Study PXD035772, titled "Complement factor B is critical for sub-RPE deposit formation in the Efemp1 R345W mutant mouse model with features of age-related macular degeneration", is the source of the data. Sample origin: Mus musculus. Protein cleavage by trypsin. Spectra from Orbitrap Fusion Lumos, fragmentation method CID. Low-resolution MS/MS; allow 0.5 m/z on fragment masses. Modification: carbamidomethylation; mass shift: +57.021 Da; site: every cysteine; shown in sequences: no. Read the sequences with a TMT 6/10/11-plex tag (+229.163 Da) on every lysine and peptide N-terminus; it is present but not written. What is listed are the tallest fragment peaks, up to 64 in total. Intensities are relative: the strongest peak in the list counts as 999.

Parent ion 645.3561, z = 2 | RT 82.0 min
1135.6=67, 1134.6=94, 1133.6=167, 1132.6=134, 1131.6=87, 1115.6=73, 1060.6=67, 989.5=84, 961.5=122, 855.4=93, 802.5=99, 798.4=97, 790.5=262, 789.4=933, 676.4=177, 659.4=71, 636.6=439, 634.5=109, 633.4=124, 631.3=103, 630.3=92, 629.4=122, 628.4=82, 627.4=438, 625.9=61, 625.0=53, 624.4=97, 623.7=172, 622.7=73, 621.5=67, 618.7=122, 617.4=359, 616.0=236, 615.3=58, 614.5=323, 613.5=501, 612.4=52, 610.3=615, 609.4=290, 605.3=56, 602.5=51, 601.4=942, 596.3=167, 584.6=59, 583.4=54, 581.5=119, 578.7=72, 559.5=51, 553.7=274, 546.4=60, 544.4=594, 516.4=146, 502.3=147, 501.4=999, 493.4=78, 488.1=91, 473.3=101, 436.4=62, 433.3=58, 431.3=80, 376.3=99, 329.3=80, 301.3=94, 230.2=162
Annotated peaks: 676.4 = y6; 789.4 = y7; 961.5 = y9; 329.3 = b1; 501.4 = b3; 1115.6 = b9; 659.4 = y6-NH3; 596.3 = b4-H2O; 301.3 = a1; 473.3 = a3; 636.6 = p-H2O++; 502.3 = b3 M+1
Assignment: VGDLPPGSYR
How sure: fairly confident
Modifications: only the fixed ones
Elemental formula: C55[13C]4H93N14[15N]O17
Theoretical neutral mass: 1288.6978 Da
Error: -0.2 ppm
Backbone bonds with an ion: 4 of 9
From protein: Beta-crystallin B1 (Crybb1, Q9WVJ5)
Residues: 49-58
Species: Mus musculus